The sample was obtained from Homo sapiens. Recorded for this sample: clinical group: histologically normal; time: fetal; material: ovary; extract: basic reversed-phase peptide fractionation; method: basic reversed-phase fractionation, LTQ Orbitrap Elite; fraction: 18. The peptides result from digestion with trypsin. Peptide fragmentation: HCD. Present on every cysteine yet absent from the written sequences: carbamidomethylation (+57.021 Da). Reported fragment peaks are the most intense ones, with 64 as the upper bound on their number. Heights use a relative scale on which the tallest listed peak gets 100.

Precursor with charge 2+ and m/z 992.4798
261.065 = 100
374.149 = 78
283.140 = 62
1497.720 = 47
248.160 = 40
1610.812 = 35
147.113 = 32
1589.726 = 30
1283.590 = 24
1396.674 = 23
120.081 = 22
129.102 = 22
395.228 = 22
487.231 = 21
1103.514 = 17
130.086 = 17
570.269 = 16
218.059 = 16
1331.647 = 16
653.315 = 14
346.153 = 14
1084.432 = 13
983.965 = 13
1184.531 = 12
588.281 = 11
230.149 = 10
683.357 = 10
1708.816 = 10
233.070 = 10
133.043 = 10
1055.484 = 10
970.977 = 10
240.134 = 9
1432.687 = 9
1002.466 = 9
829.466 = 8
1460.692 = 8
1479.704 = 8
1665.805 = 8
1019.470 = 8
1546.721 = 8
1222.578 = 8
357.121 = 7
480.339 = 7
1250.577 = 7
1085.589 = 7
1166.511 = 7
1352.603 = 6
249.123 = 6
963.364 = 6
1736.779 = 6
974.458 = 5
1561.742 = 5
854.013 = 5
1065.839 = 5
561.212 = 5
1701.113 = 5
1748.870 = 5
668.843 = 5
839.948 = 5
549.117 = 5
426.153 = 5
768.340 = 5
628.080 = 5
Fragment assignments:
m/z 147.113: y1 +K
m/z 248.160: y2 +T
m/z 395.228: y3 +F
m/z 653.315: y5 +EE
m/z 768.340: y6 +D
m/z 1055.484: y8 +RM
m/z 1184.531: y9 +E
m/z 1283.590: y10 +V
m/z 1396.674: y11 +L
m/z 1497.720: y12 +T
m/z 1610.812: y13 +L
m/z 261.065: b2 +(carb)-GC
m/z 374.149: b3 +I
m/z 487.231: b4 +L
m/z 588.281: b5 +T
m/z 1085.589: b9
m/z 1331.647: b11 +MD
m/z 1460.692: b12 +E
m/z 1589.726: b13 +E
m/z 1736.779: b14 +F
m/z 129.102: y1-H2O
m/z 130.086: y1-NH3
m/z 230.149: y2-H2O
m/z 1166.511: y9-H2O
m/z 1479.704: y12-H2O
m/z 570.269: b5-H2O
m/z 683.357: b6-H2O
m/z 233.070: a2
m/z 346.153: a3
m/z 1432.687: a12
m/z 1561.742: a13
m/z 983.965: p-NH3(2+)
m/z 249.123: internal FT
m/z 120.081: F immonium
m/z 133.043: C(cam) immonium
Ranked matches:
1) (carb)-GCILTLVERMDEEFTK	0.99
Mods: carbamylation on the N-terminus
Molecular formula: C84H138N22O29S2
Calculated monoisotopic mass: 1982.9441 Da
Precursor mass error: +0.5 ppm
Matched intensity: 72%
Measured neutral mass: 1982.945 Da